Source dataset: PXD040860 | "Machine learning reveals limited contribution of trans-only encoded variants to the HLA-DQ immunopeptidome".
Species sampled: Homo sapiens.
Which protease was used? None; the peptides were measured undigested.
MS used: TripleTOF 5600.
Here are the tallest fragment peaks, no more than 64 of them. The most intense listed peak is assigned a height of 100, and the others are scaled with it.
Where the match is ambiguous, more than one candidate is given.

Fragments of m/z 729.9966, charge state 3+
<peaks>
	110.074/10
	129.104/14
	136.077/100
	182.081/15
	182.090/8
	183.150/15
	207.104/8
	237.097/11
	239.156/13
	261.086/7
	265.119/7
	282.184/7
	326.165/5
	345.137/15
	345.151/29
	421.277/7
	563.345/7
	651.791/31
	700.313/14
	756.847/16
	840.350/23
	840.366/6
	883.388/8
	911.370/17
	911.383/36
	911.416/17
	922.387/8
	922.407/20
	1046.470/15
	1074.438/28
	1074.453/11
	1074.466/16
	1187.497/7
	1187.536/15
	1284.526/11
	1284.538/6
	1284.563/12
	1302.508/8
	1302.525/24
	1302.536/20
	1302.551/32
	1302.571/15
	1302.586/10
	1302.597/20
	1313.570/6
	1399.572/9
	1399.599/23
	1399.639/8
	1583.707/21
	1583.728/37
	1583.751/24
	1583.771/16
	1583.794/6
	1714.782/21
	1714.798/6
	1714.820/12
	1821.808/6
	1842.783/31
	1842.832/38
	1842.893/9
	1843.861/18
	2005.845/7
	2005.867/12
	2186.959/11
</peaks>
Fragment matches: 182.081 is y1, 345.151 is y2, 840.366 is b8, 911.383 is b9, 1074.466 is b10, 1187.536 is b11, 1302.571 is b12, 651.791 is b12++, 1399.639 is b13, 700.313 is b13++, 756.847 is b14++, 1583.751 is b15, 1714.782 is b16, 1843.861 is b17, 922.407 is b17++, 1284.563 is b12-H2O, 1046.470 is a10, 110.074 is imm H, 136.077 is imm Y
Match: GSRHGSEEAYIDPIAMEYY (confident)
Chemical formula: C96H138N24O33S | Monoisotopic mass: 2186.9579 Da | Precursor error: +4.6 ppm | Share of listed intensity explained: 40% | Bond coverage: 11 of 18 | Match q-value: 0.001 | Source protein: Linker for activation of T-cells family member 2 (LAT2, Q9GZY6) | Taxon: Homo sapiens | Observed mass: 2186.968 Da